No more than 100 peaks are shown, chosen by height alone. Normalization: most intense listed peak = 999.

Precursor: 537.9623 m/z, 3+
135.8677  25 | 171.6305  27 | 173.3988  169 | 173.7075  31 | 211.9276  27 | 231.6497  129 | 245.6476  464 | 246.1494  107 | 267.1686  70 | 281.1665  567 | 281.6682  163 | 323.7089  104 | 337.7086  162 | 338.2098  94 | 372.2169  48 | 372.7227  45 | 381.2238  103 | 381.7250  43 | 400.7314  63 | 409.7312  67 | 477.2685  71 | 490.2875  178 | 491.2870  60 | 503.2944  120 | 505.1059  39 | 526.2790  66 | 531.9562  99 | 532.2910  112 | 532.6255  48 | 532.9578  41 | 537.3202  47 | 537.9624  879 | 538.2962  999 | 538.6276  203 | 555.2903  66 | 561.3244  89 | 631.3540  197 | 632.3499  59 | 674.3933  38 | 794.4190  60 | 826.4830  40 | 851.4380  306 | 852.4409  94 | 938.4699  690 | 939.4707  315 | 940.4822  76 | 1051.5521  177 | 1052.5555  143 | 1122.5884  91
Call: RVPHALSGYQQSLR, probability 99%
Theoretical neutral mass: 1610.8641 Da
Backbone bonds with an ion: 7 of 13
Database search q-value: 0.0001
Protein's organism: Ferrimicrobium acidiphilum
Precursor neutral mass: 1610.865 Da
Order taken from the database: R1-H4, Q11-R14
Fragment assignments: 503.2944 y4 | 631.3540 y5 | 794.4190 y6 | 851.4380 y7 | 938.4699 y8 | 1051.5521 y9 | 526.2790 y9(2+) | 1122.5884 y10 | 490.2875 b4 | 245.6476 b4(2+) | 561.3244 b5 | 281.1665 b5(2+) | 337.7086 b6(2+) | 381.2238 b7(2+) | 409.7312 b8(2+) | 555.2903 b10(2+) | 372.2169 b7-18(2+) | 400.7314 b8-18(2+) | 531.9562 parent-18(3+) | 532.2910 parent-17(3+) | 537.9624 parent(3+) | 246.1494 b4(2+) iso1 | 281.6682 b5(2+) iso1 | 338.2098 b6(2+) iso1 | 381.7250 b7(2+) iso1 | 491.2870 b4 iso1 | 532.6255 parent-17(3+) iso1 | 532.9578 parent-17(3+) iso2 | 538.2962 parent(3+) iso1 | 538.6276 parent(3+) iso2 | 852.4409 y7 iso1 | 939.4707 y8 iso1 | 940.4822 y8 iso2 | 1052.5555 y9 iso1

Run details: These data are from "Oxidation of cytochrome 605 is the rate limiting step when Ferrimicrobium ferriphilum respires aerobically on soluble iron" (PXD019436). Organism of origin: Ferrimicrobium acidiphilum DSM 19497. Conditions of this sample: run type: fraction series; strain: DSM 19497; material: cells; fraction: basic reverse phase fraction 11. The peptides come from proteins digested with trypsin. Measured on Orbitrap Fusion (HCD).